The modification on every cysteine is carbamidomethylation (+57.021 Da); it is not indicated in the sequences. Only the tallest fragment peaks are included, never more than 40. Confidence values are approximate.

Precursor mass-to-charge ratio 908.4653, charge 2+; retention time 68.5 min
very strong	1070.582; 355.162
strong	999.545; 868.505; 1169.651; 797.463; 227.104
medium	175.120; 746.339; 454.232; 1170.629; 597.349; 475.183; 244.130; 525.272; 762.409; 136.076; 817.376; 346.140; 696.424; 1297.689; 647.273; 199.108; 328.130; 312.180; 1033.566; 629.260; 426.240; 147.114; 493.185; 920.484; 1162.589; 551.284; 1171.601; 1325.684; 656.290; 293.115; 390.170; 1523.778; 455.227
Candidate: [Formyl]-YTPEQVAMATVTALHR, 0.85 / something unlisted, 0.15
Intensity explained: 77%
From protein: Fructose-bisphosphate aldolase B (ALDOB, P05062)
Species: Homo sapiens
Observed mass: 1814.916 Da
Assigned peaks:
175.120	y(1)
312.180	y(2)
597.349	y(5)
696.424	y(6)
797.463	y(7)
868.505	y(8)
999.545	y(9)
1070.582	y(10)
1169.651	y(11)
762.409	y(14) 2+
293.115	b(2)
390.170	b(3)
647.273	b(5)
746.339	b(6)
817.376	b(7)
426.240	y(8)-NH3 2+
629.260	b(5)-H2O
199.108	internal TP
227.104	internal PE
355.162	internal PEQ
454.232	internal PEQV
525.272	internal PEQVA
136.076	Y immonium

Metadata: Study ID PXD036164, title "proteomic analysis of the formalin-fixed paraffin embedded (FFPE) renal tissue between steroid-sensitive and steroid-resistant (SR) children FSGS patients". The origin of the sample is Homo sapiens. The sample: material: kidney biopsy, formalin-fixed paraffin-embedded; clinical group: focal segmental glomerulosclerosis (children). The proteins underwent trypsin digestion. Spectra from Q Exactive HF, fragmentation method HCD.